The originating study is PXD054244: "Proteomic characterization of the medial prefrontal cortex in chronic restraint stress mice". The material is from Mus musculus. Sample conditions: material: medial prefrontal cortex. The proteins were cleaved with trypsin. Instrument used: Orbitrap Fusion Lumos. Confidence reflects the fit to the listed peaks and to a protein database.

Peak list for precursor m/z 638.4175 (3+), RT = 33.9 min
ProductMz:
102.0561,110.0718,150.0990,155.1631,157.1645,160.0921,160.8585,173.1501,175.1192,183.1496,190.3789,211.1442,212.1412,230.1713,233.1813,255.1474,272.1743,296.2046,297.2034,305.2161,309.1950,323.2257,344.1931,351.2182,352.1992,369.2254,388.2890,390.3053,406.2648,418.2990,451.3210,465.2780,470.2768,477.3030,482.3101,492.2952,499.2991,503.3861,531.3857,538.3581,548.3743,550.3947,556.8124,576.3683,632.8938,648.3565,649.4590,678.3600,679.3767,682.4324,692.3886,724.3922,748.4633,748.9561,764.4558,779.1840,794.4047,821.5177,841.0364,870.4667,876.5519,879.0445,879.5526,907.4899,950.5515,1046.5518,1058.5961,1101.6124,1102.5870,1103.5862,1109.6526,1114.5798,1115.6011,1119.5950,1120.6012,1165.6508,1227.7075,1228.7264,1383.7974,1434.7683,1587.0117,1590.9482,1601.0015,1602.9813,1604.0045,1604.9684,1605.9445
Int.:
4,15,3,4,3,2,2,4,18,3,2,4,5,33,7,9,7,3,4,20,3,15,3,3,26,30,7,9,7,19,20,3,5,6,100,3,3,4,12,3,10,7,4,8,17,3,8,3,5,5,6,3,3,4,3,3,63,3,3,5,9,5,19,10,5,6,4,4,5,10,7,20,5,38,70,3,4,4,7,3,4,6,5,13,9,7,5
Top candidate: [TMTpro]-LIK[TMTpro]EGDVVK[TMTpro] (prob. 90%)
Mods: a TMTpro tag on the N-terminus, a TMTpro tag on K3 and a TMTpro tag on K9; Mass error: +6.7 ppm; Explained intensity: 16%; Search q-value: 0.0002; Residues whose order the peaks leave open: G5-D6
Assigned peaks: imm(E) 102.0561, tag ion 305.2161, a1 390.3053, b1 418.2990, y1 451.3210, a2 503.3861, b2 531.3857, b4-17^2 538.3581, y2 550.3947, b6^2 632.8938, y3 649.4590, b7^2 682.4324, y8^2 748.4633, y5 821.5177, y6 950.5515